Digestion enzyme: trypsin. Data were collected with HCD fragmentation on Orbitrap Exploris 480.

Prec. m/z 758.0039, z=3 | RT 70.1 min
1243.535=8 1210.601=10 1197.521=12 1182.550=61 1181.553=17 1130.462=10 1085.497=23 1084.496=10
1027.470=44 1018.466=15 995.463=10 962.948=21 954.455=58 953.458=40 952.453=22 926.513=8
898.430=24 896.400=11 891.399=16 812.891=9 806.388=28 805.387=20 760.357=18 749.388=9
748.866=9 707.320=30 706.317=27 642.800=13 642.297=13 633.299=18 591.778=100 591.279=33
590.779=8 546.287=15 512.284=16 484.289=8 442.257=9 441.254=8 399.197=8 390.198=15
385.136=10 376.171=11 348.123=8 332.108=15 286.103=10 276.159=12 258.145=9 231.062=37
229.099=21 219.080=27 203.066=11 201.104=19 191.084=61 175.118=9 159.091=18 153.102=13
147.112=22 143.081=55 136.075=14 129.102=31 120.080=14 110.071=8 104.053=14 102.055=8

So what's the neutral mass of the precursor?
2270.990 Da, where the mass equals 3 times (m/z − 1.00728).

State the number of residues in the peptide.
The peptide is 19 residues long.

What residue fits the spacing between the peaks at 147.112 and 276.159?
The observed gap, 129.047, agrees with the residue mass of glutamate (E), 129.043.

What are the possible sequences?
SMEEGNWDLSKVDYNEVEK, confident, 99%

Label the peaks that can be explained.
102.055 immonium E; 104.053 immonium M; 129.102 y(1)-H2O; 136.075 immonium Y; 147.112 y(1); 159.091 immonium W; 191.084 a(2); 219.080 b(2); 258.145 y(2)-H2O; 276.159 y(2); 348.123 b(3); 642.297 y(16)³⁺; 812.891 y(13)²⁺; 896.400 y(7); 898.430 y(15)²⁺; 962.948 y(16)²⁺; 995.463 y(8); 1018.466 y(17)-H2O²⁺; 1027.470 y(17)²⁺; 1210.601 y(10)